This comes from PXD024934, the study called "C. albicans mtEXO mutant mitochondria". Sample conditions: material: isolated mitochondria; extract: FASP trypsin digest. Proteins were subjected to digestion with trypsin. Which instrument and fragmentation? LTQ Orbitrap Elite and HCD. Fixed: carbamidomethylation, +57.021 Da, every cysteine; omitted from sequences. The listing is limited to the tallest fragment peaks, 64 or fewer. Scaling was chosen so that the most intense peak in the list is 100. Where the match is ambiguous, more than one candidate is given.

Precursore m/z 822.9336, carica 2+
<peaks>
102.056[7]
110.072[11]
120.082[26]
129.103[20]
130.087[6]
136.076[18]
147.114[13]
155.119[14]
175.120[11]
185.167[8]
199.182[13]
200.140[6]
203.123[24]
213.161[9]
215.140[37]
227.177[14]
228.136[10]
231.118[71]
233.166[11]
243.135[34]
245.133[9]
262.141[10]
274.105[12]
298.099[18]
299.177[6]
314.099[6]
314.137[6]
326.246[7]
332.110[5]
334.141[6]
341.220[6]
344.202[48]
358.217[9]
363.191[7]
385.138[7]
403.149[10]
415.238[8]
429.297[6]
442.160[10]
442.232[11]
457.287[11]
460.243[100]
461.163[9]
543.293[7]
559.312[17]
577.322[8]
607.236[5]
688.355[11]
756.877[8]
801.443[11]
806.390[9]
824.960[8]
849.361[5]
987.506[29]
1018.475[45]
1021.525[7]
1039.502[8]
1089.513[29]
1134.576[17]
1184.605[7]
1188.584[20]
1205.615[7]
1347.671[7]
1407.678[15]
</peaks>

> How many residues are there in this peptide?
Its length is 15 residues.

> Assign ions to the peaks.
102.056 -> imm(E), 129.103 -> y1-H2O, 130.087 -> y1-NH3, 147.114 -> y1, 203.123 -> a2, 231.118 -> b2, 326.246 -> int. LIV, 344.202 -> b3, 358.217 -> int. MLI, 442.160 -> int. PDND, 457.287 -> b4, 559.312 -> y5-H2O, 577.322 -> y5, 806.390 -> y7, 1018.475 -> y9, 1089.513 -> y10, 1188.584 -> y11

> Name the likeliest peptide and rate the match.
VMLIVAPDNDSLETK, 0.99

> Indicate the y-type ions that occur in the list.
y1, y5, y7, y9, y10 and y11.

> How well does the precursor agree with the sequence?
Referenced to the computed m/z of 822.9293, the error is +5.2 ppm.